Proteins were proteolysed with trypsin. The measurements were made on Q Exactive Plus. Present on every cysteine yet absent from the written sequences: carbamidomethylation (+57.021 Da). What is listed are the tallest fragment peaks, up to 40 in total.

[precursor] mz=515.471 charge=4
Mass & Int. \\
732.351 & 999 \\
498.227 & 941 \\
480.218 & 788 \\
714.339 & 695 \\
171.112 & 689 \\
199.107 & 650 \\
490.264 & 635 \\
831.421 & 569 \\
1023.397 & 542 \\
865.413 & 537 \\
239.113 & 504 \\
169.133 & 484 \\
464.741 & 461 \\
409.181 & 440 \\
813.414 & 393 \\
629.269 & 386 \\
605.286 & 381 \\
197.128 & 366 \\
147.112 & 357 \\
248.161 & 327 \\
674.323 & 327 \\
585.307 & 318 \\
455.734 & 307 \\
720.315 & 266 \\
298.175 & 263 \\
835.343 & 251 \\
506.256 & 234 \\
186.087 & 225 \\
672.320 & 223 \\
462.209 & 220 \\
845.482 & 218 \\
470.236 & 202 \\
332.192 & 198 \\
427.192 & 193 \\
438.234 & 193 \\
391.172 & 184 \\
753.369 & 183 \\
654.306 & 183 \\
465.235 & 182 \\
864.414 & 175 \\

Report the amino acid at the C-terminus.
Lysine (K)

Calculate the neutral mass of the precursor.
Subtract 1.00728 from the m/z and multiply the result by 4: 2057.855 Da.

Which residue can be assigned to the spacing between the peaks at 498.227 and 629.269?
With a residue mass of 131.040, methionine (M) matches the gap of 131.042.

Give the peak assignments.
147.112 -> y1 +K; 332.192 -> y3 +GQ; 490.264 -> y5 +GT; 605.286 -> y6 +D; 720.315 -> y7 +D; 835.343 -> y8 +D; 1023.397 -> y10 +GM; 239.113 -> b2 +HT; 427.192 -> b4 +ST; 498.227 -> b5 +A; 629.269 -> b6 +M; 409.181 -> b4-H2O; 480.218 -> b5-H2O; 470.236 -> a5

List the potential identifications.
HTSTAMAAQHGMDDDGTGQK (0.99)

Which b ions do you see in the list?
b2, b4, b5 and b6.

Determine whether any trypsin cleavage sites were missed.
None.

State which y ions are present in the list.
y1, y3, y5, y6, y7, y8 and y10.

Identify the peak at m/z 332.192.
m/z 332.192, ion y3, the last 3 residues (GQK), charge 1+.